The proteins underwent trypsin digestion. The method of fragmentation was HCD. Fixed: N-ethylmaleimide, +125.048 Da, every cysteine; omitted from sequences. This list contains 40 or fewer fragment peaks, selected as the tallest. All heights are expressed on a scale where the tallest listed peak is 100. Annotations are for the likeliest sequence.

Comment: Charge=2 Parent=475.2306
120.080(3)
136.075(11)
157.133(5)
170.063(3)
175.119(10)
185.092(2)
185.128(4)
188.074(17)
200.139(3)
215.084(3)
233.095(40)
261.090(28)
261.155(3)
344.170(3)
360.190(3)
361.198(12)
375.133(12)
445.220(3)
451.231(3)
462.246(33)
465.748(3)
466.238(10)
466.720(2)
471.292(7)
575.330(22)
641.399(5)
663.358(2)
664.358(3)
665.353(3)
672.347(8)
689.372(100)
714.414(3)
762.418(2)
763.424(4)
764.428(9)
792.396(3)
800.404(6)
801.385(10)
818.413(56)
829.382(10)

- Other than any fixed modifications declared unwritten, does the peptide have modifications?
  No modifications to list.

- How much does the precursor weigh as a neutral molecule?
  948.447 Da; that is (m/z − 1.00728) times 2.

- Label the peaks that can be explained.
  175.119 [y1]; 233.095 [a2]; 261.090 [b2]; 344.170 [y2-17]; 361.198 [y2]; 375.133 [b3]; 445.220 [y3-17]; 462.246 [y3]; 466.720 [parent-17^2+]; 575.330 [y4]; 672.347 [y5-17]; 689.372 [y5]; 800.404 [y6-18]; 801.385 [y6-17]; 818.413 [y6]

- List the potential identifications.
  MENLTWR [0.99]

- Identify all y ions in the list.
  y1, y2, y3, y4, y5 and y6.

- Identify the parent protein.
  BY PROTMAP: gi|342319729|gb|EGU11676.1| Proteophosphoglycan ppg4 [Rhodotorula glutinis ATCC 204091] (FGENESH: predicted gene_6.404, A0A0K3CK69, Rhodotorula toruloides), residues 3082 to 3088; the same sequence is also encoded elsewhere (other genes: 3).

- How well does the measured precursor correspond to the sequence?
  The calculated m/z comes out at 475.2316, for an error of -2.2 ppm.